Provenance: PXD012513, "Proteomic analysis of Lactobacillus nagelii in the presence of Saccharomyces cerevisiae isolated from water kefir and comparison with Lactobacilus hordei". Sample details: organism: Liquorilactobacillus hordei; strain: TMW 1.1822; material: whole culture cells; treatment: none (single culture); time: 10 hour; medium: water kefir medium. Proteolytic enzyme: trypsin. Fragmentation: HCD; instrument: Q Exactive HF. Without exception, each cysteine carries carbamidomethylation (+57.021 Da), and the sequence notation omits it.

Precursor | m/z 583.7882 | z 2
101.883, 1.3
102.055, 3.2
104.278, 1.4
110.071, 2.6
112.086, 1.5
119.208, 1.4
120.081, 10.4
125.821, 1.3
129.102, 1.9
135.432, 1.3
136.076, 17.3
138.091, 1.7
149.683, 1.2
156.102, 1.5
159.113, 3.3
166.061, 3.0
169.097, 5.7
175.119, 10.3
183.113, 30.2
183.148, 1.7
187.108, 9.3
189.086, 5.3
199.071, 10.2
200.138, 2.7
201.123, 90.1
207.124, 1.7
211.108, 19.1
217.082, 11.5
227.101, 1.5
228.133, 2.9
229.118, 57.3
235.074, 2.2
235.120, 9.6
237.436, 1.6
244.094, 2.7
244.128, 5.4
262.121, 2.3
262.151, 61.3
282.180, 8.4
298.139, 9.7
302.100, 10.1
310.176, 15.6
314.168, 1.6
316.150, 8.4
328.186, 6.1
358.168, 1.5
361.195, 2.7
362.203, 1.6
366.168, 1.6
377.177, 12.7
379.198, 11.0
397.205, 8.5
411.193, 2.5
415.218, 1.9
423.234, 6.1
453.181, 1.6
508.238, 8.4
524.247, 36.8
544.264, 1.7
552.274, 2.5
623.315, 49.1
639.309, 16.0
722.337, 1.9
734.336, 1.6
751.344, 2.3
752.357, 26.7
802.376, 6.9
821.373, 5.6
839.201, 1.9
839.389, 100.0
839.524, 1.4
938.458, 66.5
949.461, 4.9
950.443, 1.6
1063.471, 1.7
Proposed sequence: EVVSEVFDSR (very strong, 99%)
Chemical formula: C50H79N13O19 | Intensity explained: 77% | Backbone bonds with an ion: 8 of 9 | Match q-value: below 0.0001 | Protein match: Transcription termination/antitermination protein NusA (nusA, A0A3Q8CSX9) | Residues: 63-72 | Species: Liquorilactobacillus hordei | Order not fixed by the main ion series: E1-V2
Ion assignments: {"y1+ +R": 175.119, "y2+ +S": 262.151, "y3+ +D": 377.177, "y4+ +F": 524.247, "y5+ +V": 623.315, "y6+ +E": 752.357, "y7+ +S": 839.389, "y8+ +V": 938.458, "b2+ +EV": 229.118, "b3+ +V": 328.186, "b4+ +S": 415.218, "b5+ +E": 544.264, "y7-H2O+": 821.373, "y7-H2O++": 411.193, "b2-H2O+": 211.108, "b3-H2O+": 310.176, "b4-H2O+": 397.205, "a1+": 102.055, "a2+": 201.123, "internal VS-CO": 159.113, "internal VS-H2O": 169.097, "internal VS": 187.108, "internal SE-CO": 189.086, "internal SE-H2O": 199.071, "internal SE": 217.082, "internal VSE-H2O": 298.139, "internal VSE": 316.150, "immonium R-NH3": 112.086, "immonium F": 120.081}